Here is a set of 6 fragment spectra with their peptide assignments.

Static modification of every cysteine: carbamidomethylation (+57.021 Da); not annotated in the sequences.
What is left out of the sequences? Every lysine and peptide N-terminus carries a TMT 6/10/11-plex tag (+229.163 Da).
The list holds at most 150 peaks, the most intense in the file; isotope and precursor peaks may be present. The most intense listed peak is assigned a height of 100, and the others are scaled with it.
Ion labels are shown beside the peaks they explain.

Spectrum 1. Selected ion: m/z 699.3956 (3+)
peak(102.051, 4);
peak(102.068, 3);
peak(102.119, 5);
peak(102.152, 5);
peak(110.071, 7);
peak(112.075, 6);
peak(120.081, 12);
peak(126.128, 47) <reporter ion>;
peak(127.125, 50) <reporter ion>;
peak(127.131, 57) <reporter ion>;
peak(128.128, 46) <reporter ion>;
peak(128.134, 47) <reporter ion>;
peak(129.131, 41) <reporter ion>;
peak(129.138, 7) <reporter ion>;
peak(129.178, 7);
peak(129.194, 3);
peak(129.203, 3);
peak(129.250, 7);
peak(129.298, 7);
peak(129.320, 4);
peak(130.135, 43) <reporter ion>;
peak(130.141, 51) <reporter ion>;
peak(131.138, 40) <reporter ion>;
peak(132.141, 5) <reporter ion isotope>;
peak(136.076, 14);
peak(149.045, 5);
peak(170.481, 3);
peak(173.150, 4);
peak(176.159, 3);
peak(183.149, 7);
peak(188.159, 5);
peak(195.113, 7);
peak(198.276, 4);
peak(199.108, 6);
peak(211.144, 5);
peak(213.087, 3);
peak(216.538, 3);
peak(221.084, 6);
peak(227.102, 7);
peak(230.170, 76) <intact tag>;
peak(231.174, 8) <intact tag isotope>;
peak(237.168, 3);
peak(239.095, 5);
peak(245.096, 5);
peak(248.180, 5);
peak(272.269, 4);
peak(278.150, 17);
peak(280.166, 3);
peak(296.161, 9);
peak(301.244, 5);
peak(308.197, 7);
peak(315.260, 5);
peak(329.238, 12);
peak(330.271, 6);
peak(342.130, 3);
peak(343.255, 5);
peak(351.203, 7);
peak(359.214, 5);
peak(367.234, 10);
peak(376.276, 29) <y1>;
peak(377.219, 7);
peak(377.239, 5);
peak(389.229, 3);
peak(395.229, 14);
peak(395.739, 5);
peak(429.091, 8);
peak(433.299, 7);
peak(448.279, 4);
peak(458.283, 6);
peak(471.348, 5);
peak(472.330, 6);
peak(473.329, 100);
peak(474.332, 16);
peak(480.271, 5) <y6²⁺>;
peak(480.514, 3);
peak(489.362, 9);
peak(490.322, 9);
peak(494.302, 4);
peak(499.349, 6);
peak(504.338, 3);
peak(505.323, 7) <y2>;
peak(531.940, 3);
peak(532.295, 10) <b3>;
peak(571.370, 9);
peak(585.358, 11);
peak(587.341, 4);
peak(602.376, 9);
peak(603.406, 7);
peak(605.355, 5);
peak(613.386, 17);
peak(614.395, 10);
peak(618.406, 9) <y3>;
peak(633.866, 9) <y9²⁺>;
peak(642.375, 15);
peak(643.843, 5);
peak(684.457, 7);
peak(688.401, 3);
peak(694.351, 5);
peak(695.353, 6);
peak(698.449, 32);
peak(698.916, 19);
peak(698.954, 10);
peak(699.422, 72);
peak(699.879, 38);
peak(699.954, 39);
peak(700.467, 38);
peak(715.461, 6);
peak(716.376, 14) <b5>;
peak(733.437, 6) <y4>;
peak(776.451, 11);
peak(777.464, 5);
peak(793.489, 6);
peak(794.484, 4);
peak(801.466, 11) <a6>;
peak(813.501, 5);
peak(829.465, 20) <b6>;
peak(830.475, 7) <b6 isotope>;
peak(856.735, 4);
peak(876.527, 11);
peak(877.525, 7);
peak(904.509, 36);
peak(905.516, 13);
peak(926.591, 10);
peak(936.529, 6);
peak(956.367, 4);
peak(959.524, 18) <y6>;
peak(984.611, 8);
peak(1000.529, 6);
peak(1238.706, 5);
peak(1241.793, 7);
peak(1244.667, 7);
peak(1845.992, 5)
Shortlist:
  SQSPSLPPLPEDLEK as its M+1 isotope (90%)
Elemental formula: C88[13C]8H157N19[15N]2O30 | From protein: Apoptotic chromatin condensation inducer in the nucleus (Acin1, E9PST5) | Taxon: Rattus norvegicus

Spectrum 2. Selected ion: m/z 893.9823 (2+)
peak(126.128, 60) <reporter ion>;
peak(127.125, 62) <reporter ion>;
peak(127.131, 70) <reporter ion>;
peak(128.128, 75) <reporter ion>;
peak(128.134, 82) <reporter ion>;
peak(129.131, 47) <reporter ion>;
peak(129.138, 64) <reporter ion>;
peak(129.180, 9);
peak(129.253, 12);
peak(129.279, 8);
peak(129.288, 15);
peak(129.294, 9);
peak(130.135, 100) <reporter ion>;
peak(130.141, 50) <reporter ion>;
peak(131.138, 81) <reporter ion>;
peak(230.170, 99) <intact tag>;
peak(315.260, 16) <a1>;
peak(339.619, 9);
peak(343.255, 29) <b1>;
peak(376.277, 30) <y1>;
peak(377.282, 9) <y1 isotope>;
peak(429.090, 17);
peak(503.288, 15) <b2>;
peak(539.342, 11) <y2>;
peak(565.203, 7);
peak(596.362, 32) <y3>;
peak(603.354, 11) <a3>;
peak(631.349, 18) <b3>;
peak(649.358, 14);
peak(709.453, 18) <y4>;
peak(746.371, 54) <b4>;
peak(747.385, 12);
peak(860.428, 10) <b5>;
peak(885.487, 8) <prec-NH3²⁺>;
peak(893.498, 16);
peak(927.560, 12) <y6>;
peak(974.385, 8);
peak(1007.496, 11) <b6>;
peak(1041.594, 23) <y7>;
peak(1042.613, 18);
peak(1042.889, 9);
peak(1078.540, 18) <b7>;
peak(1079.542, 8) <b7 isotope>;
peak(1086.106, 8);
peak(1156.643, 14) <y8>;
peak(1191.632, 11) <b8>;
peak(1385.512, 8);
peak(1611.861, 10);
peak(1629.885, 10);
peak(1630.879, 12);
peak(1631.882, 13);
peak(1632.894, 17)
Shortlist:
  LCQN[Deamidated]NFALGYK (98%)
Elemental formula: C75[13C]8H129N17[15N]2O22S | From protein: Non-selective voltage-gated ion channel VDAC3 (Vdac3, Q9R1Z0) | Taxon: Rattus norvegicus

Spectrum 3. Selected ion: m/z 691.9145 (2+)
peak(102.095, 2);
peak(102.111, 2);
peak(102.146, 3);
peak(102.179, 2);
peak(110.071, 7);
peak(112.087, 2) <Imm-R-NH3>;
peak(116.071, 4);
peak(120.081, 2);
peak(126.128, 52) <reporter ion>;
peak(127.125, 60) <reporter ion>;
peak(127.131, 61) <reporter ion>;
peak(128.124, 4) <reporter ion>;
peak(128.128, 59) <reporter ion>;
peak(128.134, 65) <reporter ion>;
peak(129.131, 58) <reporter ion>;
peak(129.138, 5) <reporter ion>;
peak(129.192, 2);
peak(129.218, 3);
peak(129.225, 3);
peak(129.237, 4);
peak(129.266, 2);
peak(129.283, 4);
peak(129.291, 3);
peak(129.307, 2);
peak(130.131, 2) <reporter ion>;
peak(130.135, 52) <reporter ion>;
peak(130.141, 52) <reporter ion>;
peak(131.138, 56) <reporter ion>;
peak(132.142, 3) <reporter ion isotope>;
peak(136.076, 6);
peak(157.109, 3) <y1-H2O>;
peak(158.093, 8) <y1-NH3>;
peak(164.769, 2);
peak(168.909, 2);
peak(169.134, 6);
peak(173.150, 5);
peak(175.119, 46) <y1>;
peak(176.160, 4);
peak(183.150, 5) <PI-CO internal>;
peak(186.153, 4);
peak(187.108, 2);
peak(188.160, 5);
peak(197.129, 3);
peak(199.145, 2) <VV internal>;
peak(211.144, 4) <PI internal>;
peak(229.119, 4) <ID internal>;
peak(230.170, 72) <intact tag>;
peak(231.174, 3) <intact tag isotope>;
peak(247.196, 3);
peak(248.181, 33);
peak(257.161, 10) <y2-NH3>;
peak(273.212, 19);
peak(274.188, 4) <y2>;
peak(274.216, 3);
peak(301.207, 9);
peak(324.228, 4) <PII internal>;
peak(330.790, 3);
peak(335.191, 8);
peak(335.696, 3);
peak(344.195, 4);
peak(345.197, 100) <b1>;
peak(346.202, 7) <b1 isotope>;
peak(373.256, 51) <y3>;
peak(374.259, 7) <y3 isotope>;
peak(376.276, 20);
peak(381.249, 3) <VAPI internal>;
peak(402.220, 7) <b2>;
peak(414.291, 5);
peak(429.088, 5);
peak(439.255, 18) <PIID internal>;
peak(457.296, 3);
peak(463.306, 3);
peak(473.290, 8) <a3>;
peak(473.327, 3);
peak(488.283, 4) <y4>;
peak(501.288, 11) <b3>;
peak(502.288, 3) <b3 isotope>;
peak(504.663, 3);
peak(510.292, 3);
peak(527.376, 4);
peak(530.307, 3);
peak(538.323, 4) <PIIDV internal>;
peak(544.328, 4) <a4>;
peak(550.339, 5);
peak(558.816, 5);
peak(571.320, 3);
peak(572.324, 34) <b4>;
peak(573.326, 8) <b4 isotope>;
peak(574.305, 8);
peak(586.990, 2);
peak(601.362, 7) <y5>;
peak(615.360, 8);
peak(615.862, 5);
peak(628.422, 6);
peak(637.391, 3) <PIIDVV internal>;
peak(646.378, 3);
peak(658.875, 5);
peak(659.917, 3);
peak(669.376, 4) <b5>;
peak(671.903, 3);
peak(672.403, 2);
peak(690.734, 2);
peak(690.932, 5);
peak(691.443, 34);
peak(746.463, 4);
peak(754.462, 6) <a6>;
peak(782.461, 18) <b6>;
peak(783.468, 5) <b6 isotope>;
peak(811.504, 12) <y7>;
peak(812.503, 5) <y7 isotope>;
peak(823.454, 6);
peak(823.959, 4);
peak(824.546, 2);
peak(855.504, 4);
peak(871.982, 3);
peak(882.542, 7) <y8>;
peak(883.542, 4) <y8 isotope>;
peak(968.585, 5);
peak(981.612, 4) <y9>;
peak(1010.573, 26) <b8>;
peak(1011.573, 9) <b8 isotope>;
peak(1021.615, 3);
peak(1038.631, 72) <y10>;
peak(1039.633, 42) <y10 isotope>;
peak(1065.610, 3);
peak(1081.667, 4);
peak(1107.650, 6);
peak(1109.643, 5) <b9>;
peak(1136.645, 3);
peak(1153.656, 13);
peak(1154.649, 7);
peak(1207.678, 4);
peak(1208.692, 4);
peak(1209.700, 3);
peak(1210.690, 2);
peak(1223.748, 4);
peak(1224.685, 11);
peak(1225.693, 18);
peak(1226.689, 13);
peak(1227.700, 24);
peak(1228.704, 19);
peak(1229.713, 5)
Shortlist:
  N[Deamidated]GVAPIIDVVR (99%)
Elemental formula: C59[13C]4H108N15[15N]O18

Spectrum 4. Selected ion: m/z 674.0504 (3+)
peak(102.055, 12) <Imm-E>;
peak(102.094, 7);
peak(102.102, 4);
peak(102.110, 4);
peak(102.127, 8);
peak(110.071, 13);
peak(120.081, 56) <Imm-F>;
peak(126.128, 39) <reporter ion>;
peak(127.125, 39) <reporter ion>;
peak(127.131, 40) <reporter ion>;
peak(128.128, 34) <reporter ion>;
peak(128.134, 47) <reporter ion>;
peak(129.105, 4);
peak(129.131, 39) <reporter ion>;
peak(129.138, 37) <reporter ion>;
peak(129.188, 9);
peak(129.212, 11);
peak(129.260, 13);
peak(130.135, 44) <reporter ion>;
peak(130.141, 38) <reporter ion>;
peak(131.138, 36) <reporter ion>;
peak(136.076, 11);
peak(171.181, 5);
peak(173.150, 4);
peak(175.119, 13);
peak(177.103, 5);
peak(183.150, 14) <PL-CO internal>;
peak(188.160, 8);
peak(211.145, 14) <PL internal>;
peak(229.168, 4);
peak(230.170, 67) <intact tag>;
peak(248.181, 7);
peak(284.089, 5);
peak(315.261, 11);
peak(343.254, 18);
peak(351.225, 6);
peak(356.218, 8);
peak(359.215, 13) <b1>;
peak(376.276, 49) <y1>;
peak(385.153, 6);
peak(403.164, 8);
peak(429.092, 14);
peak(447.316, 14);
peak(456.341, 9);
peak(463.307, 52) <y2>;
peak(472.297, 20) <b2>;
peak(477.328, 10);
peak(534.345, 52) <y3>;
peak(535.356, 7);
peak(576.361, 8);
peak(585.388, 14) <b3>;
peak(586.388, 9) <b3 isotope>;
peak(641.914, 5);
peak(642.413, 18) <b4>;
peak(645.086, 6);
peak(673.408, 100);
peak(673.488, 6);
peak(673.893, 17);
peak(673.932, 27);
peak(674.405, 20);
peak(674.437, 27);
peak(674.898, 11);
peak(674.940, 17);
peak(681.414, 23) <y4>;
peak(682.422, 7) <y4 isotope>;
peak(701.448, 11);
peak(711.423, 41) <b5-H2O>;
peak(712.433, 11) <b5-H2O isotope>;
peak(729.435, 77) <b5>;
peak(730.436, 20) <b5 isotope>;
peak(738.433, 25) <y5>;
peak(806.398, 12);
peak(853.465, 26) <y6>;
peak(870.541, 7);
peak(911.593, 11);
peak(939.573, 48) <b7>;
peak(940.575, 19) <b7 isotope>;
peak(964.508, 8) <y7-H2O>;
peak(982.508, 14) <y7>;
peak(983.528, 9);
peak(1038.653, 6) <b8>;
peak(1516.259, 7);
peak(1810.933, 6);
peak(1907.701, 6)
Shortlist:
  ELLGSPLVEN[Deamidated]GFASK (90%)
Elemental formula: C86[13C]8H152N18[15N]2O28 | From protein: E3 SUMO-protein ligase RanBP2 (Ranbp2, A0A8I5YC36) | Taxon: Rattus norvegicus

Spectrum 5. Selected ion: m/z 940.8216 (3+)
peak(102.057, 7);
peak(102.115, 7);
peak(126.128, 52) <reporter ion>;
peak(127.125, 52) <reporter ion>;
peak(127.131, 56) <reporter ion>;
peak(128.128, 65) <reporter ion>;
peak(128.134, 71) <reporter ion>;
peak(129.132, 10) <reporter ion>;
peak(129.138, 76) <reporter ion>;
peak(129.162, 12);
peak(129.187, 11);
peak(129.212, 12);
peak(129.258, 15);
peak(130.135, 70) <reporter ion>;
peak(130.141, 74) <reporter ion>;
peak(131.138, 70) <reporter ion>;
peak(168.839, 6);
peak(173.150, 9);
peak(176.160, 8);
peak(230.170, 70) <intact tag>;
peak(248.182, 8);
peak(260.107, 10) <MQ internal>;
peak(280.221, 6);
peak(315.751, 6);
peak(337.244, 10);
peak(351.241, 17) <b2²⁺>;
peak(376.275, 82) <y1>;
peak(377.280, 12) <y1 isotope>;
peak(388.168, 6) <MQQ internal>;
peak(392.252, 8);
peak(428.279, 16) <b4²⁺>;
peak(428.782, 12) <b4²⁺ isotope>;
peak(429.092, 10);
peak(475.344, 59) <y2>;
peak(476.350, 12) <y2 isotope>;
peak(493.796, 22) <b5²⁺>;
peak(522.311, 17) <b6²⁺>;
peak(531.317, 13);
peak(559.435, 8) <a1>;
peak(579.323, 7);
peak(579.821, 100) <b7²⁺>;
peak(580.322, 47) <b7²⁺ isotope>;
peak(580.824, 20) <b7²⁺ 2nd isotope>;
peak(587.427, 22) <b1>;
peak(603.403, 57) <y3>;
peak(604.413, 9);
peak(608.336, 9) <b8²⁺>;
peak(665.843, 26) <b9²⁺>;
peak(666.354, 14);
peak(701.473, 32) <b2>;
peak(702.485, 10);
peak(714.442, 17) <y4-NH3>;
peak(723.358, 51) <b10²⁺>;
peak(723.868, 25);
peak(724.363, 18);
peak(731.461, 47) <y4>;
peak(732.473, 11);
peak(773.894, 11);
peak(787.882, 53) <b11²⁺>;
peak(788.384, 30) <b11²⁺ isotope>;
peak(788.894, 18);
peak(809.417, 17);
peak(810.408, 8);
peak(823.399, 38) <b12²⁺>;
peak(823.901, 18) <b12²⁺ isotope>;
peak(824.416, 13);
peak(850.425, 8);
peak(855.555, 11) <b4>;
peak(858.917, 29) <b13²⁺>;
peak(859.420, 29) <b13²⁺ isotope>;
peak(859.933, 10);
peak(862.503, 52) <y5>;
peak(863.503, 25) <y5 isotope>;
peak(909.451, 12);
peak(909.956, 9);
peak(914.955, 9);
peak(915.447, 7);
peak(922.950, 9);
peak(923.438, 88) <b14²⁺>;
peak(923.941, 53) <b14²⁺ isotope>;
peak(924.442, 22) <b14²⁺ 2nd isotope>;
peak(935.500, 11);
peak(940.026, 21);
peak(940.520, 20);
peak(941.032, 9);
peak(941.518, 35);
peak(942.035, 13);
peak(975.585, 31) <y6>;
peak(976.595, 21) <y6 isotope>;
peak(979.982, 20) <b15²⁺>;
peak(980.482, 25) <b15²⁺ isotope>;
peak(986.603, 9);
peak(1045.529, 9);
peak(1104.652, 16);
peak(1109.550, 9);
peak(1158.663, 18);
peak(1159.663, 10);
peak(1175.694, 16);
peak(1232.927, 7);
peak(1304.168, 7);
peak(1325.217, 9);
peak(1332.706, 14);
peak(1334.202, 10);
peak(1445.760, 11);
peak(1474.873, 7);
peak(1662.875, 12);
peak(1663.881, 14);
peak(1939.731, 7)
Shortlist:
  KNPGMGN[Deamidated]GDDEAAELMQQVK (98%)
Elemental formula: C110[13C]12H201N28[15N]3O40S2 | From protein: Microtubule-associated protein RP/EB family member 1 (Mapre1, Q66HR2) | Taxon: Rattus norvegicus

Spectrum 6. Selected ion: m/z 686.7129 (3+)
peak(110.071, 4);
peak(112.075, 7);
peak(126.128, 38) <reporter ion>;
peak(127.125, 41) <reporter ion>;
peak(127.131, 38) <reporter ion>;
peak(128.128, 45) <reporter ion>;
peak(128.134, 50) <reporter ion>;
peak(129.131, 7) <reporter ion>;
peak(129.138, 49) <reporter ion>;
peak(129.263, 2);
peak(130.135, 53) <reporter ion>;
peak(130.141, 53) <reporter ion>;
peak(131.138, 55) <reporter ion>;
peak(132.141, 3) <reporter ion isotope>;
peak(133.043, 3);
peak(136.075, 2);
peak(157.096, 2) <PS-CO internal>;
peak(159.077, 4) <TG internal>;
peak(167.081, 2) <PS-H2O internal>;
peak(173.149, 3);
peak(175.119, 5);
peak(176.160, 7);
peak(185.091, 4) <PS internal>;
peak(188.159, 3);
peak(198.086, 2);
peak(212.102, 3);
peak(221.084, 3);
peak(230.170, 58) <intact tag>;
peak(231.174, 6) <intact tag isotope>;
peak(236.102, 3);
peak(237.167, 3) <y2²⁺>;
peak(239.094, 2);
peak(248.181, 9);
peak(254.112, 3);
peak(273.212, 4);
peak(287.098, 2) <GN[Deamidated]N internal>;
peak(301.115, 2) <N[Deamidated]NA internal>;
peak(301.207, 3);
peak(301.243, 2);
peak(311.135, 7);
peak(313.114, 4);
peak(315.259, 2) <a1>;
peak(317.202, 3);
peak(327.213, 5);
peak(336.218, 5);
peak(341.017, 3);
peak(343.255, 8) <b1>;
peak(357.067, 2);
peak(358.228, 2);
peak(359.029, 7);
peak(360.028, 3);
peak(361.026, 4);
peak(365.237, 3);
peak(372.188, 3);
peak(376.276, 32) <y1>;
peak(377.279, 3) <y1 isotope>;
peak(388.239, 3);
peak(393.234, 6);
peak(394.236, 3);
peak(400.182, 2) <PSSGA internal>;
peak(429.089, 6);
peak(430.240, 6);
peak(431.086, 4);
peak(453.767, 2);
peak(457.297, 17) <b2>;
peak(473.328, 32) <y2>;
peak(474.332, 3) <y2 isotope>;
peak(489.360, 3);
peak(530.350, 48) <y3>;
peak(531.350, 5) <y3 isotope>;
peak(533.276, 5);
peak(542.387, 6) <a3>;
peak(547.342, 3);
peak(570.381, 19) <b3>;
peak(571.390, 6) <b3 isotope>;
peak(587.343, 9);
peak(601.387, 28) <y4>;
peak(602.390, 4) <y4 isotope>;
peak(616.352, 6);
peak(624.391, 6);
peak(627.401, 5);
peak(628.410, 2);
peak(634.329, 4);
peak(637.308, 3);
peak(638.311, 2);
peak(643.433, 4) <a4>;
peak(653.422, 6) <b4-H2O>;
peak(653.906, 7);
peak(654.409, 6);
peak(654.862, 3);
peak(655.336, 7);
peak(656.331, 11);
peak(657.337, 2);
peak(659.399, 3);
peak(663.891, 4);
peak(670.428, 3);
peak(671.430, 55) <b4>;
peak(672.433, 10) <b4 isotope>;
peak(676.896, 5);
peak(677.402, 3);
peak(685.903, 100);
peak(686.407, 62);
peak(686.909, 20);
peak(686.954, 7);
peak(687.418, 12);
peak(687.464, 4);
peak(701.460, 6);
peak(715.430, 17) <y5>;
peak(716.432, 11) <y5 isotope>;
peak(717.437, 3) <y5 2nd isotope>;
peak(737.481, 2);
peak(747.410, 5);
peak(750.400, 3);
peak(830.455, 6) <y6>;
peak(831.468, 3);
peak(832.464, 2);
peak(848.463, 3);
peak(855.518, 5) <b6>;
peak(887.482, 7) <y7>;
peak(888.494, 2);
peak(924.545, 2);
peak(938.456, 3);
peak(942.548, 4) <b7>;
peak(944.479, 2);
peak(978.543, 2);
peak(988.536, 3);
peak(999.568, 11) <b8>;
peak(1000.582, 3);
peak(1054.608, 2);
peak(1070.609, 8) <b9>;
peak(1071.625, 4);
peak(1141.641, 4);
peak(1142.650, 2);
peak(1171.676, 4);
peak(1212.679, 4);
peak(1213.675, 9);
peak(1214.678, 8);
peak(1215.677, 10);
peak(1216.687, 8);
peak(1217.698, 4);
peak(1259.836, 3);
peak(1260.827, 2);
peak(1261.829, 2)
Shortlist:
  LNITPSSGATGN[Deamidated]NAGPK (95%)
Elemental formula: C82[13C]8H150N22[15N]2O30

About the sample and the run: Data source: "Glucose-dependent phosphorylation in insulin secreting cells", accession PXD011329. Organism: Rattus norvegicus. RIPA lysis, TCEP reduction, iodoacetamide alkylation, methanol/chloroform precipitation, trypsin/LysC digestion, TMT10plex labelling and pooling, TiO2 phosphopeptide enrichment; nano RP-LC MS/MS on an LTQ Orbitrap Elite with C18 PepMap columns. Proteolysis: trypsin. Data acquired on LTQ Orbitrap Elite.